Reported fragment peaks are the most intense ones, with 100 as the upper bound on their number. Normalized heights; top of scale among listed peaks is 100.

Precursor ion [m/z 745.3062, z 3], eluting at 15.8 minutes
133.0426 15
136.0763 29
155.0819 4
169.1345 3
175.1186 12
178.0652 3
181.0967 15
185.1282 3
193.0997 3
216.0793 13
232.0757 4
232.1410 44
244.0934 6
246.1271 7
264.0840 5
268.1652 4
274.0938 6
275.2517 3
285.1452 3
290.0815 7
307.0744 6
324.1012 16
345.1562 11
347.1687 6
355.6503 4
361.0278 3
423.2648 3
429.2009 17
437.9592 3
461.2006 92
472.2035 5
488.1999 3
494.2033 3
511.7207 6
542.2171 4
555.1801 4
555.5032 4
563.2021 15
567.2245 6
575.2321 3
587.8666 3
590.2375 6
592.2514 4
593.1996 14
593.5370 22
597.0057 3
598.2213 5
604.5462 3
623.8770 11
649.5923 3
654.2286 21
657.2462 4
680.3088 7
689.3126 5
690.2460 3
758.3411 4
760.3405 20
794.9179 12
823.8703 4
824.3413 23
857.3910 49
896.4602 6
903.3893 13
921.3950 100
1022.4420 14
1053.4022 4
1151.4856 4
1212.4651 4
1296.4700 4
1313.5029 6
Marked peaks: 921.3950 y(8) | 461.2006 y(8)++ | 857.3910 y(8)-CH4SO | 232.1410 y(2) | 136.0763 immonium Y | 824.3413 y(7) | 654.2286 y(5) | 760.3405 y(7)-CH4SO | 429.2009 y(8)-CH4SO++ | 324.1012 b(2) | 133.0426 immonium C(cam) | 1022.4420 y(9) | 175.1186 y(1) | 290.0815 internal EC[Carbamidomethyl] | 680.3088 b(5) | 567.2245 b(4) | 347.1687 y(3) | 511.7207 y(9)++ | 590.2375 y(5)-CH4SO | 244.0934 internal NE | 598.2213 b(9)-NH3++ | 472.2035 internal DINE | 542.2171 b(8)++ | 155.0819 internal PG | 1151.4856 y(10) | 268.1652 internal PGI | 1212.4651 b(9) | 494.2033 y(4) | 575.2321 internal PGIC[Carbamidomethyl]M[Oxidation]
Rank 1: YC[Carbamidomethyl]KDINEC[Carbamidomethyl]ETPGIC[Carbamidomethyl]M[Oxidation]N[Deamidated]GR
P(correct): 99%
Mods: carbamidomethylation on C2, carbamidomethylation on C8, carbamidomethylation on C14, oxidation on M15 and deamidation on N16
Share of listed intensity explained: 68%
Bonds covered: 12 of 17
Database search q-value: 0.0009
Organism: Homo sapiens
Observed mass: 2232.897 Da
Order not fixed by the main ion series: Y1-C2, K3-D4, N6-C8, G12-I13

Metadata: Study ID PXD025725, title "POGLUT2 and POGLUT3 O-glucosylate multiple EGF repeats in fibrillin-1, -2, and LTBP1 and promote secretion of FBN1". Derived from Homo sapiens. Sample conditions: strain: HEK293T; material: recombinant protein purified from conditioned medium; genotype: wild type; protein: FBN1 N-terminal fragment. Proteins were subjected to digestion with trypsin. Spectra were recorded on Q Exactive using HCD fragmentation.